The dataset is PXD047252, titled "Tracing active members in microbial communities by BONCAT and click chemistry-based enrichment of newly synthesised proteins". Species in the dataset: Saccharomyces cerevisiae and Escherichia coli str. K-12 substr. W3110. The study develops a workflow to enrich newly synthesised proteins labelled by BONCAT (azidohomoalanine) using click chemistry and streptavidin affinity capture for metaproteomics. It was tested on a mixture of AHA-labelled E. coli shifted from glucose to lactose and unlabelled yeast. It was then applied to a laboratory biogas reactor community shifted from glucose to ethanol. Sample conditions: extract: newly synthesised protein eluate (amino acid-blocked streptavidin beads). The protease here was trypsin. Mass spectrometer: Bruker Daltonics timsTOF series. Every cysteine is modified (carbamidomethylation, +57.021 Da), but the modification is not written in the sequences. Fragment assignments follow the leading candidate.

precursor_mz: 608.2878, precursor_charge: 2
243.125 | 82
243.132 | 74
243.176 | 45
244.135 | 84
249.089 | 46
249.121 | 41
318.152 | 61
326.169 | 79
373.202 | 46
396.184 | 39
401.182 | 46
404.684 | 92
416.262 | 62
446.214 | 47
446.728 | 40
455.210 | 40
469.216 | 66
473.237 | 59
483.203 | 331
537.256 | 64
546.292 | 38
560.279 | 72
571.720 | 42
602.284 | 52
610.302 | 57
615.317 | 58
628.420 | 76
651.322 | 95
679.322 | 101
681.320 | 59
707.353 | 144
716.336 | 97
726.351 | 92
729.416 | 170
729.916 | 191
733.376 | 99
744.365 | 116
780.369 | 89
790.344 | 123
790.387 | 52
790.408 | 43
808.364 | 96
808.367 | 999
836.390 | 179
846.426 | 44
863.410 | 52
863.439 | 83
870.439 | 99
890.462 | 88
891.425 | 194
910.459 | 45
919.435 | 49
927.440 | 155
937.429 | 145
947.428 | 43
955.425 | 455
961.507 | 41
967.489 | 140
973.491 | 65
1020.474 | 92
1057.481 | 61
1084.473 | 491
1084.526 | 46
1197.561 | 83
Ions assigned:
243.132,y2-H2O
249.089,b2
318.152,a3
326.169,internal PVE
404.684,b7++
455.210,a4
469.216,b8-H2O++
473.237,internal PVEF
483.203,b4
537.256,y4
560.279,internal PHPVE
602.284,internal PVEFE
679.322,b6
707.353,internal PHPVEF
733.376,y6
744.365,b7-CH4SO
780.369,a7
790.344,b7-H2O
808.367,b7
870.439,y7
927.440,a8
937.429,b8-H2O
955.425,b8
967.489,y8
1020.474,b9-CH4SO
1084.473,b9
Possible sequences: {"M(ox)TPHPVEFEL": "99%"}
Molecular formula: C55H82N12O17S
Theoretical neutral mass: 1214.5642 Da
Matched intensity: 61%
Bonds covered: 7 of 9
Peptide ends: one end was not made by the enzyme
Stretches of unproven order: M1-T2, P5-V6